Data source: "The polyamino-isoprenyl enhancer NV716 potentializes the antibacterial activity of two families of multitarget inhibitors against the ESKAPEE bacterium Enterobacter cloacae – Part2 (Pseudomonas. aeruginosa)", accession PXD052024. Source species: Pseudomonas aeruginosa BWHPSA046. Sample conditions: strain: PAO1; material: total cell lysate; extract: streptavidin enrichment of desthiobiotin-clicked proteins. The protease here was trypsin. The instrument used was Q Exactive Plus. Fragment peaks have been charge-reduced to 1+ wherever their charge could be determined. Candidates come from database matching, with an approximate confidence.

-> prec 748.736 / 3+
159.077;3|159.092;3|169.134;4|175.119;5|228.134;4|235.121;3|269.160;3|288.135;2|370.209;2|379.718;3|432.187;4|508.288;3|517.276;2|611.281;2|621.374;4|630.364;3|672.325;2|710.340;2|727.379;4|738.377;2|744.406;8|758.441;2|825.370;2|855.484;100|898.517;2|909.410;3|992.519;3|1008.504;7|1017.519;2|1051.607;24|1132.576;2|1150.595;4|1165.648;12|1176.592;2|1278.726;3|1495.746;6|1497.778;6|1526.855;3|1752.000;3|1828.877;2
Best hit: GTFGSPK[Carbamyl]TFINPVPHLSFVR - strong, 85%
PTMs: carbamylation on K7; Formula: C105H158N28O27; Explained intensity: 74%; Bonds covered: 10 of 19; Protein match: Probable malate:quinone oxidoreductase 2 (mqo2, Q9HVF1); Residues: 103-122; Species: Pseudomonas aeruginosa; Order taken from the database: G1-T2, F3-K7, T8-F9, P12-V13, S17-V19
Ion assignments: 159.077 (b2+) | 175.119 (y1+) | 228.134 (int(IN)) | 235.121 (int(PH)) | 269.160 (int(PK[Carbamyl])) | 288.135 (b3-H2O+) | 370.209 (int(PK[Carbamyl]T)) | 379.718 (y6++) | 432.187 (b5-H2O+) | 508.288 (y4+) | 517.276 (int(PK[Carbamyl]TF)) | 621.374 (y5+) | 630.364 (int(PK[Carbamyl]TFI)) | 744.406 (int(PK[Carbamyl]TFIN)) | 855.484 (y7+) | 1051.607 (y9+) | 1165.648 (y10+) | 1278.726 (y11+) | 1526.855 (y13+)